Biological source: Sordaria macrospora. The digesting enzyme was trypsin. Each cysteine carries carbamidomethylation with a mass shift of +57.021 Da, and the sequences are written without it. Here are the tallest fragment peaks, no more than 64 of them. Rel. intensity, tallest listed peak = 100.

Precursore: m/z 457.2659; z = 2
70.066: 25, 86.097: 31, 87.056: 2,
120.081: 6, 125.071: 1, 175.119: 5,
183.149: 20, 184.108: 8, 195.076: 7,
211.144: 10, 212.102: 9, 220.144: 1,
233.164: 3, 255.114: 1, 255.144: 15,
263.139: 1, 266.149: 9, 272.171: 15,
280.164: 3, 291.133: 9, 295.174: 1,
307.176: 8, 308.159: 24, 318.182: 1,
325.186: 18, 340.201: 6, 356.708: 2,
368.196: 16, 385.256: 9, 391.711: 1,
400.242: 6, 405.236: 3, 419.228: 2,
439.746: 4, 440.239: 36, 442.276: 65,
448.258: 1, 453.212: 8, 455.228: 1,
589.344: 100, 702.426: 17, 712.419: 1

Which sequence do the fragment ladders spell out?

Precursor m/z = 457.2659, charge = 2+, neutral mass = 912.517 Da.

y-ion series, C-terminus onward, starting at 19.018 (water plus a proton):
y1 175.119: +156.101 = R
y2 272.171: +97.052 = P
y3 385.256: +113.085 = L/I
y4 442.276: +57.020 = G
y5 589.344: +147.068 = F
y6 702.426: +113.082 = L/I
How far from the last y ion to MH+? 211.10 = tentatively N + P, order unknown

From the N-terminus, the b series, with one proton (1.007) as its origin:
b2 212.102: +211.095 = tentatively N + P, order unknown
b3 325.186: +113.084 = L/I

Putting the steps together: (211.095 Da)LFGLPR. This is not a full sequence. Leu and Ile weigh the same, so both are written L.

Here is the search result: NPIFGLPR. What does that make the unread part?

211.095 Da is NP, whose residues add up to 211.096.
Its calculated mass is 912.518 Da, and the precursor gives 912.517.

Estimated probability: 0.99
Fragment annotation: {"P immonium": 70.07, "L/I immonium": 86.10, "a1": 87.06, "F immonium": 120.08, "y1": 175.12, "int(PI-CO)": 183.15, "a2": 184.11, "b2-NH3": 195.08, "int(PI)": 211.14, "b2": 212.10, "y2-NH3": 255.14, "y2": 272.17, "y5(2+)": 295.17, "b3-H2O": 307.18, "b3-NH3": 308.16, "int(IFG)": 318.18, "b3": 325.19, "y3": 385.26, "y7(2+)": 400.24, "y4": 442.28, "p-H2O(2+)": 448.26, "b4-NH3": 455.23, "y5": 589.34, "y6": 702.43}